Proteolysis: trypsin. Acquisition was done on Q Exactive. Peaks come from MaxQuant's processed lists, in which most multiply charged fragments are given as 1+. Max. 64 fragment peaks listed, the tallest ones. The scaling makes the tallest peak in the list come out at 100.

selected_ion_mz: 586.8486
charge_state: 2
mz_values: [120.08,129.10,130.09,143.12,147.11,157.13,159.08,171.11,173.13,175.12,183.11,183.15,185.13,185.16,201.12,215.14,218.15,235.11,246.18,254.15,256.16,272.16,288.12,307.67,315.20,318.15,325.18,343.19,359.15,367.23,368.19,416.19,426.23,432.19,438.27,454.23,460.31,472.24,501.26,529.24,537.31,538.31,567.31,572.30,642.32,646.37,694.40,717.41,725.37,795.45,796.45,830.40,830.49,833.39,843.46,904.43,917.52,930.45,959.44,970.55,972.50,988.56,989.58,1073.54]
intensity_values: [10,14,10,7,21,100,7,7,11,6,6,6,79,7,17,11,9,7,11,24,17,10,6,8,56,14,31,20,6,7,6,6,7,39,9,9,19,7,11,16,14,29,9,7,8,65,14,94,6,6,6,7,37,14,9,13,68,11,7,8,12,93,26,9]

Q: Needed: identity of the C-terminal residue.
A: Lysine (K)

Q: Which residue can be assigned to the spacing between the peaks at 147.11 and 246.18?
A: Observed 99.07, residue mass 99.07, matched to valine (V).

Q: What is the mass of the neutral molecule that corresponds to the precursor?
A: 1171.683 Da, obtained as 2 × (m/z − 1.00728).

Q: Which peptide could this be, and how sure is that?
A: AIASLAGETIVK
How sure: very high

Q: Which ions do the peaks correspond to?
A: 129.10: y1-18 | 130.09: y1-17 | 147.11: y1 | 157.13: a2 | 159.08: AS internal | 173.13: SL-28 internal | 183.11: SL-18 internal | 185.13: b2 | 201.12: SL internal | 215.14: TI internal | 246.18: y2 | 254.15: IAS-18 internal | 256.16: b3 | 272.16: IAS internal | 288.12: GET internal | 315.20: a4 | 325.18: b4-18 | 343.19: b4 | 359.15: AGET internal | 438.27: b5-18 | 460.31: y4 | 646.37: y6 | 717.41: y7 | 830.49: y8 | 917.52: y9 | 970.55: y10-18 | 988.56: y10

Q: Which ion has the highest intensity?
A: mz=157.13; ion=a2; description=the first 2 residues (AI), charge 1+, minus CO

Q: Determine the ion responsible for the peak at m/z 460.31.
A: m/z 460.31 is labelled y4, which refers to the last 4 residues (TIVK), charge 1+.

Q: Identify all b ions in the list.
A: b2, b3 and b4.

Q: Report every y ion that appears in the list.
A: y1, y2, y4, y6, y7, y8, y9 and y10.